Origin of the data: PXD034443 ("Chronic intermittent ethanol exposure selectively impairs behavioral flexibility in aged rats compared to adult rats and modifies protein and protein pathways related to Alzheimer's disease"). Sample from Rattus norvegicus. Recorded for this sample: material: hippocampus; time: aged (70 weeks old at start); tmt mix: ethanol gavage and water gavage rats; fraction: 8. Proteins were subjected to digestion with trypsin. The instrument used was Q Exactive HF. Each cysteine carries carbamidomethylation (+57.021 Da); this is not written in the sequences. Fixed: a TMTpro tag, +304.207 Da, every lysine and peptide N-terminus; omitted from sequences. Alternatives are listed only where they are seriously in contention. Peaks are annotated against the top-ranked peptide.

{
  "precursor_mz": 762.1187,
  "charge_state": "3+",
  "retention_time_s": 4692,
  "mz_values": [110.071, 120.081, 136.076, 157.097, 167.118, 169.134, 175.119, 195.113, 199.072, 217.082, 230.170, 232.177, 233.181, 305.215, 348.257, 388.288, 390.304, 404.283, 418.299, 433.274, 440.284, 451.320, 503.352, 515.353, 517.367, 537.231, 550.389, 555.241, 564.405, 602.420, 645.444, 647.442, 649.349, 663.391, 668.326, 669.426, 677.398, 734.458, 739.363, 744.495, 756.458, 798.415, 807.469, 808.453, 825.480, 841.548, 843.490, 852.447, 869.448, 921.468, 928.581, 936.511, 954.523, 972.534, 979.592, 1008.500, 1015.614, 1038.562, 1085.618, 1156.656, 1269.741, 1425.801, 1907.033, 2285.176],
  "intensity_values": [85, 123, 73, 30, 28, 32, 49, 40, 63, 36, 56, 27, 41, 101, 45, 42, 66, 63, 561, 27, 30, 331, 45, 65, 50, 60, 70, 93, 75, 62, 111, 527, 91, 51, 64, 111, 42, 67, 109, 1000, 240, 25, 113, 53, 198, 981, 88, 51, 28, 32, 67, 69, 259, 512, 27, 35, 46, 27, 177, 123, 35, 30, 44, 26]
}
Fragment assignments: y1 +K at 451.320 | y2 +V at 550.389 | y3 +P at 647.442 | y4 +P at 744.495 | y5 +P at 841.548 | y6 +S at 928.581 | y7 +S at 1015.614 | b1 +L at 418.299 | b2 +P at 515.353 | b4 +PG at 669.426 | b5 +S at 756.458 | b6 +S at 843.490 | b7 +E at 972.534 | b8 +L at 1085.618 | b9 +A at 1156.656 | b10 +L at 1269.741 | b6-H2O at 825.480 | b7-H2O at 954.523 | b12-H2O at 1425.801 | a1 at 390.304 | int PP-CO at 167.118 | int PP at 195.113 | int SE-H2O at 199.072 | int SE at 217.082 | int PPGSSE at 555.241 | tag ion at 305.215
Possible identities: {"LPPGSSELALSSPPPVK": 0.99}
Mods: only the fixed ones; Calculated mass: 2283.3335 Da; Precursor error: +0.3 ppm; Explained intensity: 74%; Bond coverage: 15 of 16; Organism: Rattus norvegicus; Precursor neutral mass: 2283.334 Da; Order taken from the database: P3-G4